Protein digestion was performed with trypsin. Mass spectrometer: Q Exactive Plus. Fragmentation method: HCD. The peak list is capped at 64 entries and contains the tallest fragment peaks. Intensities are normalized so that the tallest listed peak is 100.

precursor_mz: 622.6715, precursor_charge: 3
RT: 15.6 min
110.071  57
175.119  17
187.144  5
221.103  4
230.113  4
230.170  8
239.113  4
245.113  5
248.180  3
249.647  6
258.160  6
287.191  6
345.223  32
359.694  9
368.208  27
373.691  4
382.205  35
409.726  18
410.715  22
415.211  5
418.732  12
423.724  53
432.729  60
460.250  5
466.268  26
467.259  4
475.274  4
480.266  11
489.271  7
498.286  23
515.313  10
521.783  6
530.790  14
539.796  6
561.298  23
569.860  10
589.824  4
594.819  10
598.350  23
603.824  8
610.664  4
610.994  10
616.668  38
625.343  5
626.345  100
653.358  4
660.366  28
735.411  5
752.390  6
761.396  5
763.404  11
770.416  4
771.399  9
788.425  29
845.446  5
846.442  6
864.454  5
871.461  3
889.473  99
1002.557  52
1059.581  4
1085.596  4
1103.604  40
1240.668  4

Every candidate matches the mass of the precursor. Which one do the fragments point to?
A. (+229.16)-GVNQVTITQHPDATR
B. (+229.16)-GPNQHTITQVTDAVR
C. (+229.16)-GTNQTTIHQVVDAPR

The answer is B. The b and y ions that match come to 3 for A, 23 for B and 3 for C.

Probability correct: 0.99
Ions assigned: {"b4": 626.345, "y8": 889.473, "b6^2": 432.729, "imm H": 110.071, "b6-H2O^2": 423.724, "y9": 1002.557, "y10": 1103.604, "p-H2O^3": 616.668, "b5^2": 382.205, "y3": 345.223, "y7": 788.425, "y6": 660.366, "y5": 561.298, "b3": 498.286, "a4": 598.350, "y1": 175.119, "b8-H2O^2": 530.790, "b5": 763.404, "b7-H2O^2": 480.266, "b9-H2O^2": 594.819, "y7-NH3": 771.399, "cleaved tag": 230.170, "b9^2": 603.824, "b7^2": 489.271, "b8^2": 539.796, "b14^2": 846.442, "b1": 287.191, "b12-H2O^2": 752.390, "y4": 460.250, "a5": 735.411, "b12^2": 761.396, "b6": 864.454, "y7-H2O": 770.416, "int(HT)": 239.113, "int(TQ)": 230.113, "int(HT-H2O)": 221.103, "b5-NH3^2": 373.691, "b10^2": 653.358, "y11": 1240.668, "y10-H2O": 1085.596, "y8-H2O": 871.461}